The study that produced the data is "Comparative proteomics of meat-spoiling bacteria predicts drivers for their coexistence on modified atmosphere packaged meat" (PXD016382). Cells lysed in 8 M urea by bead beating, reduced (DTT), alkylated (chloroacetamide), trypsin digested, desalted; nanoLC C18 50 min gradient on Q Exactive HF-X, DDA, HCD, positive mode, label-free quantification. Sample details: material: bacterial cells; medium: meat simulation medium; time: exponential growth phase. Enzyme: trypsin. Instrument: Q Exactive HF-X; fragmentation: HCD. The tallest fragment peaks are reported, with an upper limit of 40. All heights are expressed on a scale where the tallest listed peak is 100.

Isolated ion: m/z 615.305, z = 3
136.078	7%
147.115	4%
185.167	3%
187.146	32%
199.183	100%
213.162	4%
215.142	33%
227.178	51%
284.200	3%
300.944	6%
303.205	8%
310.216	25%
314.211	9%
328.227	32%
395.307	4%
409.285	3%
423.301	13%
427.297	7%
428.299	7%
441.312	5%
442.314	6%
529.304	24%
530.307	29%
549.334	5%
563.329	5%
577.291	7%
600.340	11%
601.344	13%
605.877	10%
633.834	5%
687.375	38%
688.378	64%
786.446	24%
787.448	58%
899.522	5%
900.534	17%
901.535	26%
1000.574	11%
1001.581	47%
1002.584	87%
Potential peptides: {"ADYDLLGQEIDHEAVR": "low"}
Marked peaks:
136.078	7% (imm(Y))
147.115	4% (?)
185.167	3% (?)
187.146	32% (?)
199.183	100% (?)
213.162	4% (?)
215.142	33% (?)
227.178	51% (?)
284.200	3% (?)
300.944	6% (?)
303.205	8% (?)
310.216	25% (?)
314.211	9% (?)
328.227	32% (?)
395.307	4% (?)
409.285	3% (?)
423.301	13% (?)
427.297	7% (?)
428.299	7% (?)
441.312	5% (?)
442.314	6% (?)
529.304	24% (?)
530.307	29% (?)
549.334	5% (?)
563.329	5% (?)
577.291	7% (y10^2+)
600.340	11% (?)
601.344	13% (?)
605.877	10% (?)
633.834	5% (y11^2+)
687.375	38% (?)
688.378	64% (?)
786.446	24% (?)
787.448	58% (?)
899.522	5% (?)
900.534	17% (?)
901.535	26% (?)
1000.574	11% (?)
1001.581	47% (?)
1002.584	87% (?)